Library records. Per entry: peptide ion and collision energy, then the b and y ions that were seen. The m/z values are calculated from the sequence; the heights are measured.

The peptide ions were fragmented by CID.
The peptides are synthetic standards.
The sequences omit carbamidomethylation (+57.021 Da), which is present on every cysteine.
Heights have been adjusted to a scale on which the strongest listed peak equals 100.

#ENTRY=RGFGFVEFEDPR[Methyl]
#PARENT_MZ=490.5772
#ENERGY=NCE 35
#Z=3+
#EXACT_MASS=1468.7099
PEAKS
- mz[189.13] = 3 [y1]
- mz[265.63] = 2 [y4^2+]
- mz[286.19] = 43 [y2]
- mz[332.68] = 21 [b6^2+]
- mz[339.17] = 51 [y5^2+]
- mz[361.20] = 1 [b3]
- mz[397.20] = 54 [b7^2+]
- mz[401.21] = 32 [y3]
- mz[403.69] = 23 [y6^2+]
- mz[418.22] = 11 [b4]
- mz[453.22] = 10 [y7^2+]
- mz[470.74] = 65 [b8^2+]
- mz[526.76] = 5 [y8^2+]
- mz[530.26] = 46 [y4]
- mz[535.26] = 57 [b9^2+]
- mz[565.29] = 22 [b5]
- mz[592.77] = 42 [b10^2+]
- mz[628.80] = 100 [y10^2+]
- mz[641.30] = 3 [b11^2+]
- mz[664.36] = 32 [b6]
- mz[677.33] = 43 [y5]
- mz[793.40] = 38 [b7]
- mz[806.37] = 15 [y6]
- mz[940.47] = 2 [b8]

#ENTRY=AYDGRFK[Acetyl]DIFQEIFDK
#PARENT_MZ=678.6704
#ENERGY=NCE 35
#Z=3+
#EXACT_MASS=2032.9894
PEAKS
- mz[235.11] = 4 [b2]
- mz[262.14] = 8 [y2]
- mz[350.13] = 3 [b3]
- mz[390.20] = 3 [y6^2+]
- mz[409.21] = 22 [y3]
- mz[440.72] = 6 [b7^2+]
- mz[463.73] = 15 [y7^2+]
- mz[498.23] = 10 [b8^2+]
- mz[520.28] = 5 [y8^2+]
- mz[522.29] = 14 [y4]
- mz[554.77] = 32 [b9^2+]
- mz[563.26] = 4 [b5]
- mz[577.79] = 3 [y9^2+]
- mz[628.31] = 21 [b10^2+]
- mz[651.33] = 26 [y5]
- mz[662.84] = 6 [y10^2+]
- mz[692.34] = 11 [b11^2+]
- mz[710.33] = 1 [b6]
- mz[736.38] = 2 [y11^2+]
- mz[756.86] = 30 [b12^2+]
- mz[779.39] = 25 [y6]
- mz[813.40] = 30 [b13^2+]
- mz[814.43] = 6 [y12^2+]
- mz[842.94] = 11 [y13^2+]
- mz[880.43] = 4 [b7]
- mz[886.94] = 23 [b14^2+]
- mz[900.45] = 100 [y14^2+]
- mz[926.46] = 34 [y7]
- mz[944.45] = 12 [b15^2+]
- mz[981.98] = 2 [y15^2+]
- mz[995.46] = 8 [b8]
- mz[1039.55] = 3 [y8]
- mz[1108.54] = 11 [b9]
- mz[1154.57] = 9 [y9]
- mz[1255.61] = 3 [b10]

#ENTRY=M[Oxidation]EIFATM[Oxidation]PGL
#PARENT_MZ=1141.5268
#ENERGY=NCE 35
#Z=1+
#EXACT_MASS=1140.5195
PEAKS
- mz[390.17] = 3 [b3]
- mz[433.21] = 11 [y4]
- mz[537.24] = 10 [b4]
- mz[605.30] = 9 [y6]
- mz[608.27] = 5 [b5]
- mz[709.32] = 9 [b6]
- mz[752.36] = 21 [y7]
- mz[856.36] = 100 [b7]
- mz[865.45] = 8 [y8]
- mz[953.41] = 3 [b8]
- mz[1010.43] = 9 [b9]